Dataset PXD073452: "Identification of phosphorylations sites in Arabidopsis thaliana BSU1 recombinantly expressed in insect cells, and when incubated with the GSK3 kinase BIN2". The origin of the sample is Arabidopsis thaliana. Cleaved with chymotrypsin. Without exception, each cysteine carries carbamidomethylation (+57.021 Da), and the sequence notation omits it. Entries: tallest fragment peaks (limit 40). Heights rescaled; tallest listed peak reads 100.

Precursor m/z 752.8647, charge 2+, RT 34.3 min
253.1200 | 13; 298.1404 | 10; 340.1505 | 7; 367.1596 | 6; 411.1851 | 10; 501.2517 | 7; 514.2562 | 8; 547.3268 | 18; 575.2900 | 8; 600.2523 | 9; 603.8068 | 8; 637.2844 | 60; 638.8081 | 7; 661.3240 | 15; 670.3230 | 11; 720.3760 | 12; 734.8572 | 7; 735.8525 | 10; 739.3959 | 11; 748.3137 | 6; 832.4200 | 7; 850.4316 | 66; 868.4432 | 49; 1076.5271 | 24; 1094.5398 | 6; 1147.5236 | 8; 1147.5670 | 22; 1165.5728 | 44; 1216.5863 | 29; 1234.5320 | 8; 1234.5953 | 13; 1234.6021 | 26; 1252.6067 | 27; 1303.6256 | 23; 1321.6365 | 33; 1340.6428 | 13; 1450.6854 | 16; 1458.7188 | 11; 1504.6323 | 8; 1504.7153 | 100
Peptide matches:
* EPKPLSSEPEASSF (0.90)
Mods: none | Molecular formula: C66H101N15O25 | Error: +3.7 ppm | Share of listed intensity explained: 70% | Bonds covered: 6 of 13 | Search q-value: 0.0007 | Neutral mass: 1503.715 Da | Peptide ends: one end was not made by the enzyme | Order taken from the database: E1-S7, P9-E10
Annotation: 253.1200 (y2); 298.1404 (internal PEA); 340.1505 (y3); 411.1851 (y4); 547.3268 (b5-18); 637.2844 (y6); 661.3240 (b13-18^2); 670.3230 (b13^2); 739.3959 (b7); 748.3137 (y7-18); 850.4316 (b8-18); 868.4432 (b8); 1076.5271 (b10-18); 1094.5398 (b10); 1147.5670 (b11-18); 1165.5728 (b11); 1234.5953 (b12-18); 1252.6067 (b12); 1321.6365 (b13-18); 1504.7153 (p)